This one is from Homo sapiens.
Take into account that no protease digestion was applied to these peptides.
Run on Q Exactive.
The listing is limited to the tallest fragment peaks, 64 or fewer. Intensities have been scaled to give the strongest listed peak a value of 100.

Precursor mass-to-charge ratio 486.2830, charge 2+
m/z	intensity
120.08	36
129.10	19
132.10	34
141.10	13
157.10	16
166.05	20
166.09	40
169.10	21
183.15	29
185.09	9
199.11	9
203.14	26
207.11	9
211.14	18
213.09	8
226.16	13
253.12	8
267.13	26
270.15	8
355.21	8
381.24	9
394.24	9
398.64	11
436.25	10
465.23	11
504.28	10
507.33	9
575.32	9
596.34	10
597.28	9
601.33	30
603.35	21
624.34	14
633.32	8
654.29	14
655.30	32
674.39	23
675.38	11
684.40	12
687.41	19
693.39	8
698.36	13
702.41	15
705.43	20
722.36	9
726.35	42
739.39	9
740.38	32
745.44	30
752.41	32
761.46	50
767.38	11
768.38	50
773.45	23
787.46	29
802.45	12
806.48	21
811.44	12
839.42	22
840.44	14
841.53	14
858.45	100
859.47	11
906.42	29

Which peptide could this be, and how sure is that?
{"LPKPAPTTF": "almost certain"}

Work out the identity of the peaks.
y1 166.09, y2 267.13, y4 465.23, y6 633.32, b2 211.14, b5 507.33, b7 705.43, b8 806.48, b7-H2O 687.41, a2 183.15, imm. F 120.08

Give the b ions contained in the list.
b2, b5, b7 and b8.

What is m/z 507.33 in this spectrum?
Identity of m/z 507.33: b5 - the first 5 residues (LPKPA), charge 1+.

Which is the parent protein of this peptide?
Monocarboxylate transporter 9 (SLC16A9, Q7RTY1), residues 493 to 501.